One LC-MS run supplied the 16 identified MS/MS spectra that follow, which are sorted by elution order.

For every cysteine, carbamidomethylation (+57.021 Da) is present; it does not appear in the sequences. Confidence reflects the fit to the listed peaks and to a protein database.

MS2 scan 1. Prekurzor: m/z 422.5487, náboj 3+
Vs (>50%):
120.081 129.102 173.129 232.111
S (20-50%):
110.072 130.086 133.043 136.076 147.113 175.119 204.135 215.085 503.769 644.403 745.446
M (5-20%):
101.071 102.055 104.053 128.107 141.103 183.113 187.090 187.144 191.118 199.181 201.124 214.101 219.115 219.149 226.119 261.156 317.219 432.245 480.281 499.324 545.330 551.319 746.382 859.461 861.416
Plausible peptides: {"CVFALREENK": "strong"}
Ions assigned: imm(E) = 102.055; imm(F) = 120.081; y1-H2O+ = 129.102; y1-NH3+ = 130.086; a1+ = 133.043; y1+ = 147.113; y3-NH3++ = 187.090; a2+ = 232.111; y2+ = 261.156; y8++ = 503.769; y7+ = 859.461

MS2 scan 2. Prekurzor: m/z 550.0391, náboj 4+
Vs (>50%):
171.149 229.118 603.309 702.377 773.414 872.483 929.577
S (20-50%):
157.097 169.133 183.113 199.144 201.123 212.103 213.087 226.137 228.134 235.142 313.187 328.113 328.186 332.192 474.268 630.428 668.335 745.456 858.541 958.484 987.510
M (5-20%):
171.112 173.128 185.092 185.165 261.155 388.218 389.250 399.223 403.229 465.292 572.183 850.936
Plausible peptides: {"VVNPSPDDEDTVAIDKLNKK": "strong"}
Ions assigned: a2+ = 171.149; b2+ = 199.144; b3+ = 313.187; int(PDD) = 328.113; y3+ = 389.250; y8++ = 465.292; int(PDDED) = 572.183; y5+ = 630.428; y6+ = 745.456; y15++ = 850.936; y7+ = 858.541; y8+ = 929.577
Likely co-fragmented peptide: IDVAVEAAAGGK/2 at m/z 550.80, with b2+ = 229.118; y3+ = 261.155; b3+ = 328.186; y4+ = 332.192; b4+ = 399.223; y5+ = 403.229; y6+ = 474.268; y7+ = 603.309; y8+ = 702.377; y9+ = 773.414; y10+ = 872.483; y11+ = 987.510

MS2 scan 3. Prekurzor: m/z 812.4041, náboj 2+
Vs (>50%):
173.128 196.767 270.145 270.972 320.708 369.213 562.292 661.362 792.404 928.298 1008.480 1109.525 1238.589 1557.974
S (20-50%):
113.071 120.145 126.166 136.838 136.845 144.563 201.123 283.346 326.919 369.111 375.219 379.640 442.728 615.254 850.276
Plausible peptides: {"SISVQTSEMVATNTR": "strong"}
Ions assigned: a2+ = 173.128; b2+ = 201.123; b3-H2O+ = 270.145; b4-H2O+ = 369.213; y5+ = 562.292; y6+ = 661.362; y7+ = 792.404; y9+ = 1008.480; y10+ = 1109.525

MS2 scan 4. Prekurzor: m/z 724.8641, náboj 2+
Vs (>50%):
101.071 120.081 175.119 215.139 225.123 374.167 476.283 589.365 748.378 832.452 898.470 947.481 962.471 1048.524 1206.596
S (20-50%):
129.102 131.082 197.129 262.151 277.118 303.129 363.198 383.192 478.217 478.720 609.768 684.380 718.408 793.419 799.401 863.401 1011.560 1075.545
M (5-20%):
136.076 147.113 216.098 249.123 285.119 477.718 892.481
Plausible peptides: {"ELGTTDNEILTSR": "very strong"}
Ions assigned: y1+ = 175.119; a2+ = 215.139; b2-H2O+ = 225.123; y2+ = 262.151; y3+ = 363.198; b4-H2O+ = 383.192; y4+ = 476.283; y5+ = 589.365; y6+ = 718.408; y7+ = 832.452; y8+ = 947.481; y9+ = 1048.524; y11+ = 1206.596

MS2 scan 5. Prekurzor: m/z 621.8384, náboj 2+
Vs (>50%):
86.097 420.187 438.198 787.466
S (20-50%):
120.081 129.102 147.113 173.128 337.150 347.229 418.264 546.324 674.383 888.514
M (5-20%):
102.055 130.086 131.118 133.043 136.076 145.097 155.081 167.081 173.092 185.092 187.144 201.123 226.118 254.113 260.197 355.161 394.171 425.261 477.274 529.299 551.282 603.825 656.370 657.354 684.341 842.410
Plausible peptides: {"(-17.03)-QAATTLQQASLK": "very strong"}
Ions assigned: imm(L/I) = 86.097; y1-H2O+ = 129.102; y1-NH3+ = 130.086; int(AT-CO) = 145.097; y1+ = 147.113; a2+ = 155.081; int(AT) = 173.092; int(SL-CO) = 173.128; int(SL) = 201.123; a3+ = 226.118; b3+ = 254.113; y2+ = 260.197; b4-H2O+ = 337.150; y3+ = 347.229; b4+ = 355.161; y4+ = 418.264; b5-H2O+ = 438.198; y5-NH3+ = 529.299; y5+ = 546.324; b6-H2O+ = 551.282; y6-H2O+ = 656.370; y6-NH3+ = 657.354; y6+ = 674.383; y7+ = 787.466; y8+ = 888.514

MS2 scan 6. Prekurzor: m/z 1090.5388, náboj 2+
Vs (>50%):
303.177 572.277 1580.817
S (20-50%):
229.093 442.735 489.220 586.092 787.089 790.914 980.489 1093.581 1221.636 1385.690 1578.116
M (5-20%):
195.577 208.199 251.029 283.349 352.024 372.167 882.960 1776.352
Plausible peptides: {"NNWGQPVYQLHSAIGPDQR": "strong"}
Ions assigned: b2+ = 229.093; y2+ = 303.177; int(WGQ) = 372.167; y5+ = 572.277; y14++ = 790.914; y9+ = 980.489; y10+ = 1093.581; y11+ = 1221.636; y14+ = 1580.817

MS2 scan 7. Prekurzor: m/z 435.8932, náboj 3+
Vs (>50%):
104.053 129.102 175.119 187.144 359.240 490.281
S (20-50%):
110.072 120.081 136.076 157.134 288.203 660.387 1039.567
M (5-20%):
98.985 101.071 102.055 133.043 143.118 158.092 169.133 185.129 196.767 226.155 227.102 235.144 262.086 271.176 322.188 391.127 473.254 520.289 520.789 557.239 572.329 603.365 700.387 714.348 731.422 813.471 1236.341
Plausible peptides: {"AICTEAGLMALR": "very strong"}
Ions assigned: imm(E) = 102.055; imm(M) = 104.053; imm(C(cam)) = 133.043; a2+ = 157.134; y1-NH3+ = 158.092; y1+ = 175.119; b2+ = 185.129; int(CT) = 262.086; y2-NH3+ = 271.176; y2+ = 288.203; y6-NH3++ = 322.188; y3+ = 359.240; int(CTE) = 391.127; y4-NH3+ = 473.254; y4+ = 490.281; b5-H2O+ = 557.239; y5+ = 603.365; y6+ = 660.387; y7+ = 731.422

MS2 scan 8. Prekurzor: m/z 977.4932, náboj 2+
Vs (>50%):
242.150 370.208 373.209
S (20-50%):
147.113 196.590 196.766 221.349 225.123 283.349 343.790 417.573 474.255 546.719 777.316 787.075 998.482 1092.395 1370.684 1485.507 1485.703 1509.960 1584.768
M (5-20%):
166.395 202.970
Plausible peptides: {"LQQVDSLYKEFETPEK": "strong"}
Ions assigned: y1+ = 147.113; b2-NH3+ = 225.123; b2+ = 242.150; b3+ = 370.208; y3+ = 373.209; y4+ = 474.255; y11+ = 1370.684; y12+ = 1485.703; y13+ = 1584.768

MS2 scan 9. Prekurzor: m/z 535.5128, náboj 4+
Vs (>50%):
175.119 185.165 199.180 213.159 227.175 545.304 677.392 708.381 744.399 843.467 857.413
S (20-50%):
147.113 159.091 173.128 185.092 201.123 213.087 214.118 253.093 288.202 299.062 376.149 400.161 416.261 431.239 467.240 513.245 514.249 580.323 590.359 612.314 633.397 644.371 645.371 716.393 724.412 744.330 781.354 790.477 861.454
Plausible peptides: {"DPAGMDPDHVWQLSSSLKR": "strong"}
Ions assigned: imm(W) = 159.091; y1+ = 175.119; a2+ = 185.092; b2+ = 213.087; y5+ = 590.359; y6+ = 677.392; y7+ = 790.477

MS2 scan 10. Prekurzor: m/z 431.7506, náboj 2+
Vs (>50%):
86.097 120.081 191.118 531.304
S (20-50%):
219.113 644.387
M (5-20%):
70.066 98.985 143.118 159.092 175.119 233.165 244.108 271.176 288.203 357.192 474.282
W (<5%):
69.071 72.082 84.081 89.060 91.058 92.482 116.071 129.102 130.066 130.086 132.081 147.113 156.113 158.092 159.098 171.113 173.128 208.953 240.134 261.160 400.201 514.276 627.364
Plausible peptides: {"AFIGWLR": "very strong"}
Ions assigned: imm(L/I) = 86.097; imm(F) = 120.081; int(IG-CO) = 143.118; y1-NH3+ = 158.092; imm(W) = 159.092; int(IG) = 171.113; y1+ = 175.119; a2+ = 191.118; b2+ = 219.113; int(FI-CO) = 233.165; int(GW) = 244.108; int(FI) = 261.160; y2-NH3+ = 271.176; y2+ = 288.203; int(IGW) = 357.192; y3+ = 474.282; y4-NH3+ = 514.276; y4+ = 531.304; y5-NH3+ = 627.364; y5+ = 644.387

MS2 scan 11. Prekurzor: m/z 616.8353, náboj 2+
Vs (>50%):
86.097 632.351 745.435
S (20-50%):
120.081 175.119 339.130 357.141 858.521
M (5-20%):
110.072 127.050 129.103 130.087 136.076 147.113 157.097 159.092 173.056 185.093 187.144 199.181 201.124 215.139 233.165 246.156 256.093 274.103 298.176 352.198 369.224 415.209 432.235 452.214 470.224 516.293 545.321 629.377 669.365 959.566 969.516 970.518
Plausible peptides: {"GDTTLLSIWAR": "very strong"}
Ions assigned: imm(L/I) = 86.097; imm(W) = 159.092; b2+ = 173.056; y1+ = 175.119; int(TL-CO) = 187.144; int(LS) = 201.124; int(TL) = 215.139; y2+ = 246.156; b3-H2O+ = 256.093; b3+ = 274.103; b4-H2O+ = 357.141; y3-NH3+ = 415.209; y3+ = 432.235; b5-H2O+ = 470.224; y4+ = 545.321; y5+ = 632.351; y6+ = 745.435; y7+ = 858.521; y8+ = 959.566

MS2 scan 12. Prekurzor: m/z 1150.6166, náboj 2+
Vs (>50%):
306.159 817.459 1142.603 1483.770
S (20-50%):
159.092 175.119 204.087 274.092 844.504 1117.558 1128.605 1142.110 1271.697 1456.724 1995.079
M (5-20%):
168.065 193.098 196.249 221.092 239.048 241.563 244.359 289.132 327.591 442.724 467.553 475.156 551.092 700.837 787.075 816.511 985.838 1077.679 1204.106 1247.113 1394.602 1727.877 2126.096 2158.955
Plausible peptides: {"RFVGLGTLPMQAPDLAVVEMR": "strong"}
Ions assigned: y1+ = 175.119; y2-NH3+ = 289.132; y2+ = 306.159; a8+ = 816.511; y7+ = 817.459; b8+ = 844.504; prec-NH3++ = 1142.110; prec-NH3++ iso1 = 1142.603; b12+ = 1271.697; y13+ = 1456.724; b14+ = 1483.770; y16+ = 1727.877; b19+ = 1995.079; b20+ = 2126.096

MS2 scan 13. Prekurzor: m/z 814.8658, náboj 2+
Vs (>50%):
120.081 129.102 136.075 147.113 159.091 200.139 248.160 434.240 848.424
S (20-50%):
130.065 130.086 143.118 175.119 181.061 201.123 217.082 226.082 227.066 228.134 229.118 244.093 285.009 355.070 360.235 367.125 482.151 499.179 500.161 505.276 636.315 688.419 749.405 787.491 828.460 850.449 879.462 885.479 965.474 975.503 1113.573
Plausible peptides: {"QDGTDFDTLMAWTK": "very strong"}
Ions assigned: imm(F) = 120.081; y1-H2O+ = 129.102; y1-NH3+ = 130.086; y1+ = 147.113; imm(W) = 159.091; int(TD) = 217.082; b2-H2O+ = 226.082; b2-NH3+ = 227.066; b2+ = 244.093; y2+ = 248.160; y3+ = 434.240; b5-H2O+ = 499.179; b5-NH3+ = 500.161; y4+ = 505.276; y5+ = 636.315; y6+ = 749.405; y7+ = 850.449; y8+ = 965.474

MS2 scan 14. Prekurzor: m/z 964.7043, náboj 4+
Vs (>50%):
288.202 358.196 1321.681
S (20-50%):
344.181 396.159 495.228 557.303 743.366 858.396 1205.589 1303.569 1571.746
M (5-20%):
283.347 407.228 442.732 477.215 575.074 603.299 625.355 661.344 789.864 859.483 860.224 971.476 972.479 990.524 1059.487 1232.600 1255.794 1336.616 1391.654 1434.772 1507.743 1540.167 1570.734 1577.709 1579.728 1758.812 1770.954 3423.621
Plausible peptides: {"TLEVEIEQGVRDEMEYPFIGEGEPHIDGEPGDLR": "strong"}
Ions assigned: y2+ = 288.202; b3+ = 344.181; y5+ = 557.303; y11++ = 603.299; y7+ = 743.366; y8+ = 858.396; y9+ = 971.476; y9+ iso1 = 972.479; y11+ = 1205.589; y13+ = 1391.654; y15+ = 1577.709; b15+ = 1758.812

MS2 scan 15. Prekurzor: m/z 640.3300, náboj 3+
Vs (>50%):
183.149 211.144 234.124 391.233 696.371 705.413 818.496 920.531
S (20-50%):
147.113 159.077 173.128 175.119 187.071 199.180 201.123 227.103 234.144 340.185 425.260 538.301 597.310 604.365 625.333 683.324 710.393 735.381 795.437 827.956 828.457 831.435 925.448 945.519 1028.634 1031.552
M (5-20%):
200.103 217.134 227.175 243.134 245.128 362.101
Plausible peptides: {"LLDDPELEAQVASFPFK": "very strong"}
Ions assigned: y1+ = 147.113; a2+ = 199.180; b2+ = 227.175; int(PEL) = 340.185; y3+ = 391.233; y4+ = 538.301; y5+ = 625.333; b6+ = 683.324; y6+ = 696.371; y7+ = 795.437; b8+ = 925.448

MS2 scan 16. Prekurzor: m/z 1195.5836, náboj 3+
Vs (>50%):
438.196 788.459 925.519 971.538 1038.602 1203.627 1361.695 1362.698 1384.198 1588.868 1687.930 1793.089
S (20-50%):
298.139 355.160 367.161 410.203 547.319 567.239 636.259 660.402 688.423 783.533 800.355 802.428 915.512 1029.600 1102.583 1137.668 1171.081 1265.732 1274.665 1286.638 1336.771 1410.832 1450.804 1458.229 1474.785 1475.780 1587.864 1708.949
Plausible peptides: {"QTGPAESFPVMVGDMDNTGSLNAQVIHQLTTAVR": "strong"}
Ions assigned: int(PAE) = 298.139; int(GPAE) = 355.160; b4-NH3+ = 367.161; b5-NH3+ = 438.196; y5+ = 547.319; b6-NH3+ = 567.239; y6+ = 660.402; y7+ = 788.459; b8-H2O+ = 800.355; y8+ = 925.519; y9+ = 1038.602; y10+ = 1137.668; y22++ = 1171.081; y11+ = 1265.732; y12+ = 1336.771; y26++ = 1384.198; y13+ = 1450.804
Likely co-fragmented peptide: LSSSTQVVLLSATMPADVLEVTK/2 at m/z 1195.15, with y6+ = 688.423; b8+ = 802.428; b9+ = 915.512; y9+ = 971.538; y10+ = 1102.583; y11+ = 1203.627; y12+ = 1274.665; y13+ = 1361.695; y14+ = 1474.785; y15+ = 1587.864

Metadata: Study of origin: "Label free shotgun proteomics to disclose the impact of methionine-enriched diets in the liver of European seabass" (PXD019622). The sample is from Dicentrarchus labrax. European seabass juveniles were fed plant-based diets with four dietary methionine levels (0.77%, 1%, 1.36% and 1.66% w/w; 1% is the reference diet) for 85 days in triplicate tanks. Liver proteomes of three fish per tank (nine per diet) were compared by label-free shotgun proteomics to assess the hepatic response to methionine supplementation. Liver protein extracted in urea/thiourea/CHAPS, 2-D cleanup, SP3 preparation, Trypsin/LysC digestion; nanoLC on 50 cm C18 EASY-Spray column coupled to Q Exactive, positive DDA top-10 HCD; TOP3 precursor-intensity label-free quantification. Digestion: trypsin. MS used: Q Exactive.